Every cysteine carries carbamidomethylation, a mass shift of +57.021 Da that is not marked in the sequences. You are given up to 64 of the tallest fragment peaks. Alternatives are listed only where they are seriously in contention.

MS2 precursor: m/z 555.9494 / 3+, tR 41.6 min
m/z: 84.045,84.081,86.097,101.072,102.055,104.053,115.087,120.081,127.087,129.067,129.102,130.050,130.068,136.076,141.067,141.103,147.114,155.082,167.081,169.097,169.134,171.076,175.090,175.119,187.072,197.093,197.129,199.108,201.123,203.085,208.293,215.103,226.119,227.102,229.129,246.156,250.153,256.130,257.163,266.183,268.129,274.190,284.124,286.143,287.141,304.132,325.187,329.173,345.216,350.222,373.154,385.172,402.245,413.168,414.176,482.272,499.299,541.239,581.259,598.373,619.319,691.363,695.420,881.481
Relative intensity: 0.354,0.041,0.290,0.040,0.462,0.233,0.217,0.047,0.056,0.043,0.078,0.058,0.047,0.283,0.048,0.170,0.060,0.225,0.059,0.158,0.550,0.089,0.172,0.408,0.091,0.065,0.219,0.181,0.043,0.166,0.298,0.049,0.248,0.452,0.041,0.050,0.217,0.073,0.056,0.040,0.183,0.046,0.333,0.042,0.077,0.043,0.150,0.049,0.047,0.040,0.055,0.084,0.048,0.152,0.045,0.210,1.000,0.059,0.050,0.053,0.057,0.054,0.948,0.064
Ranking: {"MATSPAPEGEPVPQVR": 0.99}
PTMs: none
Calculated monoisotopic mass: 1664.8192 Da
Precursor mass error: +4.3 ppm
Bonds covered: 9 of 15
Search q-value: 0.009
Order not fixed by the main ion series: M1-A2, S4-E8, G9-E10
Annotation:
84.045: imm. E-H2O
101.072: imm. Q
102.055: imm. E
104.053: imm. M
175.090: a2
175.119: y1
203.085: b2
250.153: y4(2+)
256.130: int(SPA)
257.163: y2-NH3
274.190: y2
284.124: int(PEG)
304.132: b3
325.187: int(VPQ)
373.154: b4-H2O
402.245: y3
413.168: int(PEGE)
482.272: y4-NH3
499.299: y4
541.239: b6-H2O
581.259: int(PAPEGE)
598.373: y5
695.420: y6
881.481: y8

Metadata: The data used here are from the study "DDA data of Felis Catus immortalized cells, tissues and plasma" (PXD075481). In terms of species, the sample is from Felis catus. Recorded for this sample: material: brain tissue; health: healthy. Cleavage enzyme: trypsin. How were the spectra acquired? On Q Exactive HF, using HCD.